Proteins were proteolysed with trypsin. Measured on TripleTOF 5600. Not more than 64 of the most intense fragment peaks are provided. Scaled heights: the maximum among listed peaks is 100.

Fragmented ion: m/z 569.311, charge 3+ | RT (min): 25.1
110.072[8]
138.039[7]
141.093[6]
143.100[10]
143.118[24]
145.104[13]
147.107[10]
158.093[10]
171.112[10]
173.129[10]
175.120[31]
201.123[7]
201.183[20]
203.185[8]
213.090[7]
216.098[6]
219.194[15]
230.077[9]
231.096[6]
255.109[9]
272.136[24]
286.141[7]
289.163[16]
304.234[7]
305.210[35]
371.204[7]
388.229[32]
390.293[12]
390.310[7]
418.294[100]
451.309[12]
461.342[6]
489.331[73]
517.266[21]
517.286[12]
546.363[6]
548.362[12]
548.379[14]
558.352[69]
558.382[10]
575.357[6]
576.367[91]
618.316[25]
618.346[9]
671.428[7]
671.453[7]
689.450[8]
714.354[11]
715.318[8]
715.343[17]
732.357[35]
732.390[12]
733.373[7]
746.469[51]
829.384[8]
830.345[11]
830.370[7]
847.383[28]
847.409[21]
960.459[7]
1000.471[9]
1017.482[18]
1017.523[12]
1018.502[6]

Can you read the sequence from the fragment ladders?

The precursor appears at m/z 569.311 with charge 3+; its neutral mass is 1704.911 Da.

y series, reading in from the C-terminus, initial value water plus a proton (19.018):
y1 175.120: +156.102 = R
y2 289.163: +114.043 = N
y3 388.229: +99.066 = V
y4 517.266: +129.037 = E
y5 618.316: +101.050 = T
y6 732.357: +114.041 = N
y7 847.383: +115.026 = D
y8 960.459: +113.076 = L/I
y9 1017.482: +57.023 = G
From the end of the y ladder to the whole peptide (MH+): 688.44 = a gap, not read here

b-ion ladder, read starting at the N-terminus, from a single proton (1.007):
b1 418.294: +417.287 = L/I with the terminal +304.21
b2 489.331: +71.037 = A
b3 576.367: +87.036 = S
b4 689.450: +113.083 = L/I
b5 746.469: +57.019 = G

The matched peptide is [iTRAQ8plex]-LASIGLDNTEVNR, calculated mass 1704.931 Da. The ladders do not distinguish L from I.

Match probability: 99%
Fragment assignments:
m/z 175.120: y1
m/z 289.163: y2
m/z 388.229: y3
m/z 517.266: y4
m/z 618.316: y5
m/z 732.357: y6
m/z 847.383: y7
m/z 960.459: y8
m/z 1017.482: y9
m/z 418.294: b1
m/z 489.331: b2
m/z 576.367: b3
m/z 689.450: b4
m/z 746.469: b5
m/z 158.093: y1-NH3
m/z 272.136: y2-NH3
m/z 371.204: y3-NH3
m/z 714.354: y6-H2O
m/z 715.343: y6-NH3
m/z 829.384: y7-H2O
m/z 830.370: y7-NH3
m/z 1000.471: y9-NH3
m/z 558.352: b3-H2O
m/z 671.428: b4-H2O
m/z 390.293: a1
m/z 461.342: a2
m/z 548.379: a3
m/z 143.118: internal IG-CO
m/z 171.112: internal IG
m/z 173.129: internal SI-CO
m/z 201.123: internal SI
m/z 216.098: internal NT
m/z 230.077: internal DN
m/z 231.096: internal TE
m/z 305.210: whole tag